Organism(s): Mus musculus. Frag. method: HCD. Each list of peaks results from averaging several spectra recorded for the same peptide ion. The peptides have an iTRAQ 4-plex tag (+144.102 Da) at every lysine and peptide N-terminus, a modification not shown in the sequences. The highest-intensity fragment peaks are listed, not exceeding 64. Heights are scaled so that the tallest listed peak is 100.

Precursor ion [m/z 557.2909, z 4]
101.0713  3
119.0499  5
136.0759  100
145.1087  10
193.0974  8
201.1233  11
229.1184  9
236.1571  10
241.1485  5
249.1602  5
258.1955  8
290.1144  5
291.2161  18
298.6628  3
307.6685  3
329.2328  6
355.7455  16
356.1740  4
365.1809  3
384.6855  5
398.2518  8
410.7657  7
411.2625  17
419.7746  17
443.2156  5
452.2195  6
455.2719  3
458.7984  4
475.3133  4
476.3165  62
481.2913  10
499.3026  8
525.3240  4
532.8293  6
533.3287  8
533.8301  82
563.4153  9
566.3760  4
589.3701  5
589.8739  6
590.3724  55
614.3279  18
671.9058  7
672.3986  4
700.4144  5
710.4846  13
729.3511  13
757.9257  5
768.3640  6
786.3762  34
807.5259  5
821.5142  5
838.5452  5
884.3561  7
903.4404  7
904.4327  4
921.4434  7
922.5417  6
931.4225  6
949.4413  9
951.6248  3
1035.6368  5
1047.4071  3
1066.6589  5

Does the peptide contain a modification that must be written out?
Yes, record phosphorylation on S3.

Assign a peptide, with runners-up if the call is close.
LAS(+79.97)TDDGYIDLQFKK
Chance of being right: 0.90
Not ruled out: LAST(+79.97)DDGYIDLQFKK (confidence 0.10)

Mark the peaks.
101.0713 → imm. Q
136.0759 → imm. Y
145.1087 → intact tag
201.1233 → internal-ID-CO
229.1184 → internal-ID
258.1955 → b1
291.2161 → y1
329.2328 → b2
355.7455 → y3++
398.2518 → b3-H3PO4
411.2625 → y4-NH3++
419.7746 → y4++
476.3165 → y5++
499.3026 → b4-H3PO4
525.3240 → y6-NH3++
533.8301 → y6++
563.4153 → y2
590.3724 → y7++
614.3279 → b5-H3PO4
671.9058 → y8++
672.3986 → y8++ isotope
700.4144 → y9++
710.4846 → y3
729.3511 → b6-H3PO4
757.9257 → y10++
786.3762 → b7-H3PO4
821.5142 → y4-NH3
838.5452 → y4
884.3561 → b7
951.6248 → y5
1047.4071 → b8
1066.6589 → y6

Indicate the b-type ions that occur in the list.
b1, b2, b7 and b8.

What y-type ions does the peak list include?
y1, y2, y3, y4, y5, y6, y7, y8, y9 and y10.